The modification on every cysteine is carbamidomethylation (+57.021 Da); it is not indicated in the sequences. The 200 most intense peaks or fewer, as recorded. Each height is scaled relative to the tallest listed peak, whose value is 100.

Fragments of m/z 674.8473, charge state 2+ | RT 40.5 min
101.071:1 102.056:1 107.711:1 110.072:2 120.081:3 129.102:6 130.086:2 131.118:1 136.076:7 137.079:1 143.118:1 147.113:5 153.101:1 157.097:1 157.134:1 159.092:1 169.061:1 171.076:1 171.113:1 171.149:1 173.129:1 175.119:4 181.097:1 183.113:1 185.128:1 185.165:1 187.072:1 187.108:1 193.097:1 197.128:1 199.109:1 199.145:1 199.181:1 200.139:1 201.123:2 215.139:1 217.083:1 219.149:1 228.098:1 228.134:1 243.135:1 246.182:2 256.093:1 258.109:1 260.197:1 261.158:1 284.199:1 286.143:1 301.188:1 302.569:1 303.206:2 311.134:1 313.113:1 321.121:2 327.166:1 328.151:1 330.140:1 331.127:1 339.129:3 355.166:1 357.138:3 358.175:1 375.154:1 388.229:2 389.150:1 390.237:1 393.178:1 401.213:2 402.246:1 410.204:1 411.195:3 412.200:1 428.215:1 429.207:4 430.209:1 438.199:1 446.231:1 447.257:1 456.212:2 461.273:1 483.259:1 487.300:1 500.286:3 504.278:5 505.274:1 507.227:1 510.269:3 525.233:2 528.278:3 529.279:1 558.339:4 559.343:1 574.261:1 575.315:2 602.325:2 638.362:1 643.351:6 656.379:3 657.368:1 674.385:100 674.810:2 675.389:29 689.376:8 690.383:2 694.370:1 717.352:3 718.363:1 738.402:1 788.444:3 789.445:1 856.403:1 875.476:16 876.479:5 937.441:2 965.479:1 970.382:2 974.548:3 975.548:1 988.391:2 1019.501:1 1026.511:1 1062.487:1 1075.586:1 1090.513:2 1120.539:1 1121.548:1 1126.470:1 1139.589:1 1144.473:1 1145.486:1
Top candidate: EGSTVSVMGVVQR (0.99)
PTMs: none
Share of listed intensity explained: 18%
Precursor neutral mass: 1347.680 Da
Order not fixed by the main ion series: E1-G2, G9-V10, V11-Q12
What each peak is: y8 (875.476), y6 (689.376), y8 M+1 (876.479), y5 (558.339), y1 (175.119), y7 (788.444), y9 (974.548), b4-H2O (357.138), y6 M+1 (690.383), b5-H2O (456.212), y3 (402.246), a1 (102.056), y10 (1075.586), y9 M+1 (975.548), y5 M+1 (559.343), b3-H2O (256.093), y7 M+1 (789.445), immonium Q (101.071), b2 (187.072), b4 (375.154), b2-H2O (169.061)

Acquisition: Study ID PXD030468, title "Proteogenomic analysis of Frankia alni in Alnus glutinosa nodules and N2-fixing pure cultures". The proteins were cleaved with trypsin. Note that the instrument was Q Exactive HF.